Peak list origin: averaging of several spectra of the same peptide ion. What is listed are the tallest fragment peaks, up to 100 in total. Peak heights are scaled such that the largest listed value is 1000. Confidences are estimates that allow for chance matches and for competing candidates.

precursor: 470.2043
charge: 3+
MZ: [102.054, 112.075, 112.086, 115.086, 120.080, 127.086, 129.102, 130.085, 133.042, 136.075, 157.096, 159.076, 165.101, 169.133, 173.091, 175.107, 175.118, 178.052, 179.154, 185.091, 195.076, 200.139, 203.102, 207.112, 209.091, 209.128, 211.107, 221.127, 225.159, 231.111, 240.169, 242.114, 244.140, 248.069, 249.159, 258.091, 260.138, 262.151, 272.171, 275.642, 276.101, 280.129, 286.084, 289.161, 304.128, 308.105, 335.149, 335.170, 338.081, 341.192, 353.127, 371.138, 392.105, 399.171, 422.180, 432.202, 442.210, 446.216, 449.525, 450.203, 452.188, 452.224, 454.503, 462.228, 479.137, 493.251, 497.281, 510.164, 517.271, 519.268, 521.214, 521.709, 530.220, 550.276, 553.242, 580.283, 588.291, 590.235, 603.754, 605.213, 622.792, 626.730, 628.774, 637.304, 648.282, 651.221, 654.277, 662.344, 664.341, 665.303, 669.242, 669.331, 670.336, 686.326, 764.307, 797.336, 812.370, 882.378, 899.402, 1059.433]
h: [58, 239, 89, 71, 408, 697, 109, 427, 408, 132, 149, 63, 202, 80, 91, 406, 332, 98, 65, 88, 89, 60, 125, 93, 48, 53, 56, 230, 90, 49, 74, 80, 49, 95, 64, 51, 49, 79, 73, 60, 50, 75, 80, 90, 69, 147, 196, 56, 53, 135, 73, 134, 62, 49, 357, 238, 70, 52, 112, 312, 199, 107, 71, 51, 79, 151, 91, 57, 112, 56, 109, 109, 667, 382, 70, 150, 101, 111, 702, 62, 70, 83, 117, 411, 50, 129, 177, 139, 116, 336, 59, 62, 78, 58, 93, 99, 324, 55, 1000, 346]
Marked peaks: y1 = 175.12, y2 = 335.15, y3 = 422.18, y4 = 550.28, y4^2 = 275.64, y5 = 665.30, y6 = 812.37, y7 = 899.40, y7^2 = 450.20, y8 = 1059.43, y8^2 = 530.22, y9^2 = 603.75, y10^2 = 654.28, b2 = 203.10, y5-NH3 = 648.28, y7-NH3 = 882.38, y8-H2O^2 = 521.21, y8-NH3^2 = 521.71, b2-H2O = 185.09, a2 = 175.11, C[Carbamidomethyl]S internal = 248.07, FC[Carbamidomethyl] internal = 308.11, C[Carbamidomethyl]SFD internal = 510.16, imm. R-NH3 = 112.09, imm. F = 120.08, imm. C(cam) = 133.04
Best candidate: TTFC[Carbamidomethyl]SFDKSC[Carbamidomethyl]R
Probability correct: 0.99
Molecular formula: C58H89N17O20S2
Intensity explained: 48%
Bonds covered: 10 of 10
Residues the ladder does not order: none

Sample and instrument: The biological material was derived from Homo sapiens. The technique used to fragment the peptides was HCD.